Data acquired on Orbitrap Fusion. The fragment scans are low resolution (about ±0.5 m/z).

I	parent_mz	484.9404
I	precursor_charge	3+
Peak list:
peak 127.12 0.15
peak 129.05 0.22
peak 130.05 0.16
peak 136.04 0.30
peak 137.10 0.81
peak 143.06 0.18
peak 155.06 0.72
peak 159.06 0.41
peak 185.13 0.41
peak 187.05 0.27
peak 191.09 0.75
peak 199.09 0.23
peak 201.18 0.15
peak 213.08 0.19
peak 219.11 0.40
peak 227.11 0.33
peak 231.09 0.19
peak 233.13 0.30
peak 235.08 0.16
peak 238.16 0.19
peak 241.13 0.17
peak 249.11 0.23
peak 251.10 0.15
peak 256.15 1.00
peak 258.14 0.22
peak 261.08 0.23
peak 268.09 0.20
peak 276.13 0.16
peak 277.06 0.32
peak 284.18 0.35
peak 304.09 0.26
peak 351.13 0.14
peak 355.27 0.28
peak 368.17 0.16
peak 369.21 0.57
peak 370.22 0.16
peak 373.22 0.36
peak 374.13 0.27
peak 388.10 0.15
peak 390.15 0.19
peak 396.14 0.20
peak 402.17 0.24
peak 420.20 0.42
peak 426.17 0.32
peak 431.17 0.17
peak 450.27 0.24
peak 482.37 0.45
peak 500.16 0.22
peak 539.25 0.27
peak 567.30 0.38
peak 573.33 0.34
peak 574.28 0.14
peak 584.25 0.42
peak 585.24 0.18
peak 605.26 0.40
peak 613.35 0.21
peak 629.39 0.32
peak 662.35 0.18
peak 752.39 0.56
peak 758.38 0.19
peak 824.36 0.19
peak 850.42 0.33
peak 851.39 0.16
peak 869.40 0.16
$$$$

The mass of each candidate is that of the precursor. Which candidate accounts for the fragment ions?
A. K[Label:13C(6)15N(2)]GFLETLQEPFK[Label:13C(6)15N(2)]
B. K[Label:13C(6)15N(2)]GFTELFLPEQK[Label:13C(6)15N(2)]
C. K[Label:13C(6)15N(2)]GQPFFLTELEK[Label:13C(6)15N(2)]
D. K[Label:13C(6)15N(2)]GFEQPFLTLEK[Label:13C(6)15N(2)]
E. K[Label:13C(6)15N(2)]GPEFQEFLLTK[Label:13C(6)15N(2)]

E, i.e. K[Label:13C(6)15N(2)]GPEFQEFLLTK[Label:13C(6)15N(2)].

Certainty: firm
Ion assignments: 137.10 is y1-H2O+, 155.06 is y1+, 185.13 is y3++, 238.16 is y2-H2O+, 256.15 is y2+, 284.18 is b5++, 369.21 is y3+, 370.22 is y3+ isotope, 402.17 is b4-H2O+, 420.20 is b4+, 482.37 is y4+, 539.25 is a5+, 567.30 is b5+, 629.39 is y5+, 758.38 is y6+, 824.36 is b7+